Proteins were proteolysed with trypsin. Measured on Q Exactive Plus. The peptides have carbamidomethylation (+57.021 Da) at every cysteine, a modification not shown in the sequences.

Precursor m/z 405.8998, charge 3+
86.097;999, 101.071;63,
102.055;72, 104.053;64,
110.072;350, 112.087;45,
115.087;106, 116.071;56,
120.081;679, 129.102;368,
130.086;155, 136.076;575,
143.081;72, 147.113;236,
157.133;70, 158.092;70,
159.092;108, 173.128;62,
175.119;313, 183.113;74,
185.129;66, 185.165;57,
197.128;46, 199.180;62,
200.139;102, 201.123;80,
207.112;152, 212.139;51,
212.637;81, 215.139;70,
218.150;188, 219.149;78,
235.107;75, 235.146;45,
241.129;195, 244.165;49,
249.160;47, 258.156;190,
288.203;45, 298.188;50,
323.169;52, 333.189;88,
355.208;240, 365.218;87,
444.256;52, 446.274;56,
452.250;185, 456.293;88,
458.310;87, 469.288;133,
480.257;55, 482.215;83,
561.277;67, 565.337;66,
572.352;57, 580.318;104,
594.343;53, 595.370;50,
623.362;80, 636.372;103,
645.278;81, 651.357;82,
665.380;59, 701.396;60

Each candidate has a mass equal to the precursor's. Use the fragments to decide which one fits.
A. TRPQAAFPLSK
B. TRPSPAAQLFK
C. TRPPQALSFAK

Best fit: C
b and y ions with a match: 3 for A, 3 for B and 11 for C.

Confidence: firm, 99%
Peak assignments:
  86.10 imm L/I
  101.07 imm Q
  112.09 imm R-NH3
  120.08 imm F
  129.10 y1-H2O
  130.09 y1-NH3
  147.11 y1
  157.13 int AL-CO
  183.11 y3++
  185.13 int AL
  200.14 y2-H2O
  201.12 y2-NH3
  207.11 int SF-CO
  218.15 y2
  235.11 int SF
  241.13 b2-NH3
  258.16 b2
  323.17 int PPQ
  355.21 b3
  365.22 y3
  452.25 y4
  565.34 y5
  580.32 b5
  623.36 a6
  636.37 y6
  651.36 b6